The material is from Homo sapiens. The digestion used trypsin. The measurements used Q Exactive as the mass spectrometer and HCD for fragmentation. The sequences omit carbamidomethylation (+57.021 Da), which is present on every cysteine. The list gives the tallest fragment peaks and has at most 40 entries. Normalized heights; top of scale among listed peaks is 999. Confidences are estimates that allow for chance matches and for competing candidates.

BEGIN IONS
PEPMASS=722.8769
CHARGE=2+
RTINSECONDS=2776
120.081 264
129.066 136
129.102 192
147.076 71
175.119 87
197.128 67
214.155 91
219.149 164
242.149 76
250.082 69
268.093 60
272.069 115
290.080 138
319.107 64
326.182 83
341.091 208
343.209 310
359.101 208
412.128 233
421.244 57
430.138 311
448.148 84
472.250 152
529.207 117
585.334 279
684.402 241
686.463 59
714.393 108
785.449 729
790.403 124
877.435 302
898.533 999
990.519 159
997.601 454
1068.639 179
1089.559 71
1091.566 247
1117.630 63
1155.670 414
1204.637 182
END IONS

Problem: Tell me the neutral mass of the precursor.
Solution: From (m/z − 1.00728) × 2 we get 1443.739 Da.

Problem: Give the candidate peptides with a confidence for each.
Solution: ECSAVLTVLEPAR (almost certain)

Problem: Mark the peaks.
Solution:
* 175.119 = y1
* 343.209 = y3
* 472.250 = y4
* 585.334 = y5
* 684.402 = y6
* 785.449 = y7
* 898.533 = y8
* 997.601 = y9
* 1068.639 = y10
* 1155.670 = y11
* 290.080 = b2
* 448.148 = b4
* 326.182 = y3-NH3
* 272.069 = b2-H2O
* 359.101 = b3-H2O
* 430.138 = b4-H2O
* 529.207 = b5-H2O
* 319.107 = CSA internal
Probable second peptide in the scan: QLLTLSSELSQAR (2+), giving b2 242.149, y7 790.403, y8 877.435, y9 990.519, y10 1091.566